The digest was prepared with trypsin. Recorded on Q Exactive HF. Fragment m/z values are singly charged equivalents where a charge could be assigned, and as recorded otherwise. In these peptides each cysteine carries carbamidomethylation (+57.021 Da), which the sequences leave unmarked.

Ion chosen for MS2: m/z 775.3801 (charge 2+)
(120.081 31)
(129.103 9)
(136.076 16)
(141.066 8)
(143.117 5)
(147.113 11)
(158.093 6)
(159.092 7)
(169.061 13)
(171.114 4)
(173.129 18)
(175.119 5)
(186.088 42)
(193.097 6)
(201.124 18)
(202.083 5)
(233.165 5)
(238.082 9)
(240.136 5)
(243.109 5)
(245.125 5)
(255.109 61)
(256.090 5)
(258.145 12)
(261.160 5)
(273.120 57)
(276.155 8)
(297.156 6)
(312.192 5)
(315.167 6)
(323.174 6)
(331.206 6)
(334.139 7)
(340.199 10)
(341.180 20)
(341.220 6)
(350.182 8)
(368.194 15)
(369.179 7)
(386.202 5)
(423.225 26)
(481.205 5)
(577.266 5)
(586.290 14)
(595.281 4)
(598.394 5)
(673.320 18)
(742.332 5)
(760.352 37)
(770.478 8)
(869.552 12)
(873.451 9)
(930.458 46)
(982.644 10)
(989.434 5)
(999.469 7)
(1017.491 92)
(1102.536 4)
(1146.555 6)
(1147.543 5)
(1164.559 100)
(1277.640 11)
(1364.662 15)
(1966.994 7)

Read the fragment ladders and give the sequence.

The neutral mass is 1548.746 Da for the 2+ precursor at m/z 775.3801.

y-ion ladder, read starting at the C-terminus, from H2O plus a proton (19.018):
y1 147.113: +128.095 = K
y2 276.155: +129.042 = E
y3 423.225: +147.070 = F
y4 586.290: +163.065 = Y
y5 673.320: +87.030 = S
y6 760.352: +87.032 = S
y8 930.458: +170.106 = possibly A + V, or G + L/I (order not shown)
y9 1017.491: +87.033 = S
y10 1164.559: +147.068 = F
y11 1277.640: +113.081 = L/I
y12 1364.662: +87.022 = S
Taking the last y ion from MH+ leaves 185.09 = possibly A + N, or G + Q (order not shown)

From a start of one proton (1.007), the b ions read from the N-terminal end:
b2 186.088: +185.081 = possibly A + N, or G + Q (order not shown)
b3 273.120: +87.032 = S
b4 386.202: +113.082 = L/I

The steps fix [185.081]SLFS[170.106]SSYFEK, where a mass stands for residues that they leave open. L = Leu or Ile.

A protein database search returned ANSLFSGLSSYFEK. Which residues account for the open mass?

185.081 Da is AN, whose residues add up to 185.080.
170.106 Da is GL, whose residues add up to 170.106.
Peptide mass: 1548.746 Da (calculated).

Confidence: 0.99
Identified fragments: 1164.559 y10 | 1017.491 y9 | 255.109 b3-H2O | 273.120 b3 | 930.458 y8 | 186.088 b2 | 760.352 y6 | 120.081 Imm-F | 423.225 y3 | 673.320 y5 | 173.129 internal SL-CO | 201.124 internal SL | 136.076 Imm-Y | 1364.662 y12 | 368.194 b4-H2O | 586.290 y4 | 169.061 b2-NH3 | 258.145 y2-H2O | 1277.640 y11 | 147.113 y1 | 129.103 y1-H2O | 276.155 y2 | 369.179 b4-NH3 | 315.167 internal NSL | 297.156 internal NSL-H2O | 1146.555 y10-H2O | 158.093 a2 | 233.165 internal LF-CO | 245.125 a3 | 386.202 b4 | 1147.543 y10-NH3 | 143.117 internal GL-CO | 256.090 b3-NH3 | 261.160 internal LF | 202.083 internal NS | 171.114 internal GL